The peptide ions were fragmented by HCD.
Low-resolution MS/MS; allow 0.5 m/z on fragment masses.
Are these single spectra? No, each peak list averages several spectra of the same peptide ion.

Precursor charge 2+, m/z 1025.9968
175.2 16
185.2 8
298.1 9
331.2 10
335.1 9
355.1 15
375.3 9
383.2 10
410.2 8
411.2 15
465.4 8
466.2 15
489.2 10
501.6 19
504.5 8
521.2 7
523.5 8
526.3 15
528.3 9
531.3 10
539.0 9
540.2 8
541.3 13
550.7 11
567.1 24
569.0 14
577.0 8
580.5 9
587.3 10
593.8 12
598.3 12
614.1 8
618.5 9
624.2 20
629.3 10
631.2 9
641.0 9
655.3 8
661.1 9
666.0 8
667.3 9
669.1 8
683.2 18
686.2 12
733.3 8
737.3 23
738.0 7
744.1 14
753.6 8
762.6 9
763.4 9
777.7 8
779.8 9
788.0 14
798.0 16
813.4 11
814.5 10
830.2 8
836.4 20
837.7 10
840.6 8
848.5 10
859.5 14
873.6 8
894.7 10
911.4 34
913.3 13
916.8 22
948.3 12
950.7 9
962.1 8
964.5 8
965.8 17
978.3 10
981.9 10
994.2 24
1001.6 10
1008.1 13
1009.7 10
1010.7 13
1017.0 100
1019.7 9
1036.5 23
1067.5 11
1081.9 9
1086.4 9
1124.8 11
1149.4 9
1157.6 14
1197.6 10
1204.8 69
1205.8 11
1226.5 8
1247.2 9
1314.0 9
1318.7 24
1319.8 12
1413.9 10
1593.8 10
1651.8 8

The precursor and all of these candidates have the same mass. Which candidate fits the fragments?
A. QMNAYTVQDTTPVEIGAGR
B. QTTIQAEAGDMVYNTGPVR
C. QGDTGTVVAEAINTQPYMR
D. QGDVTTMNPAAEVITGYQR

Option D, QGDVTTMNPAAEVITGYQR.

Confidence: confident, 99%
Annotation: 175.2 y(1); 383.2 b(4)-NH3; 466.2 y(3); 523.5 y(4); 624.2 y(5); 733.3 b(7); 737.3 y(6); 830.2 b(8)-NH3; 836.4 y(7); 962.1 y(18)²⁺; 1017.0 prec-H2O²⁺; 1036.5 y(9); 1086.4 b(11); 1197.6 b(12)-H2O; 1204.8 y(11); 1205.8 y(11) 13C; 1318.7 y(12); 1319.8 y(12) 13C; 1651.8 y(15)